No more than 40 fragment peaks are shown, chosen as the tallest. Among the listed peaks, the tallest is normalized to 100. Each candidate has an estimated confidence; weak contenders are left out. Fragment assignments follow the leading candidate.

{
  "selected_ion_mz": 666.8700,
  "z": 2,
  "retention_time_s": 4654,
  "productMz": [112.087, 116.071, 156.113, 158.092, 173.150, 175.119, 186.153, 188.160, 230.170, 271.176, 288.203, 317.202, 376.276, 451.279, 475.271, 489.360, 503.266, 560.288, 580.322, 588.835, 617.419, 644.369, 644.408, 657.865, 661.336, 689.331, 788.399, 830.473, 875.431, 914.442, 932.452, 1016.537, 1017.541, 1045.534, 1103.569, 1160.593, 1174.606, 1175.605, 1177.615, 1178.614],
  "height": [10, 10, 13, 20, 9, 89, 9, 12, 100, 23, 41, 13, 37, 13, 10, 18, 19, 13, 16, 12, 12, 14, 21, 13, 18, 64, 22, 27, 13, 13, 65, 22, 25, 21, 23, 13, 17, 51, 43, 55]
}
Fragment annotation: y(1) = 175.119, y(2) = 288.203, y(6) = 644.408, y(8) = 830.473, y(10) = 1016.537, b(1) = 317.202, b(3) = 503.266, b(4) = 560.288, b(5) = 689.331, b(6) = 788.399, b(7) = 875.431, b(8) = 932.452, b(9) = 1045.534, y(1)-NH3 = 158.092, y(2)-NH3 = 271.176, b(8)-H2O = 914.442, a(3) = 475.271, a(5) = 661.336, a(9) = 1017.541, prec-H2O^2 = 657.865, imm(R-NH3) = 112.087, intact tag = 230.170
Match: [+229.1629]-SGEGEVSGLLR, 0.99
Modifications: a TMT 6/10/11-plex tag on the N-terminus; Chemical formula: C53[13C]4H98N15[15N]O20; Calculated mass: 1331.7248 Da; Error: +0.5 ppm; Cleavages seen: 9 of 10; Taxon: Mus musculus; Measured neutral mass: 1331.725 Da; Order not shown by the fragments: G2-E3

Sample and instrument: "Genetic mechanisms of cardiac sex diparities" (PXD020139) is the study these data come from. Species sampled: Mus musculus. The study examines sex differences in mouse heart proteomes across the genetically diverse Collaborative Cross founder strains, in four core genotypes mice separating hormonal from chromosomal effects, and in embryonic day 9.5 hearts. Adult hearts were quantified with TMT 10-plex sets mixing sexes and strains or genotypes; embryonic hearts were analysed label-free. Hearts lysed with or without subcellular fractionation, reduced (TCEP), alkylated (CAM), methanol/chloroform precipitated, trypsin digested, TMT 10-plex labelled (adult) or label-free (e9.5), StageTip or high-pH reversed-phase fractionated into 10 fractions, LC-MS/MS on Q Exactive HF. Experimental condition: material: heart; mixed conditions: sexes and strains or genotypes in one TMT set; fraction: 3. Proteolytic enzyme: trypsin. MS/MS on Q Exactive HF, fragmentation by HCD.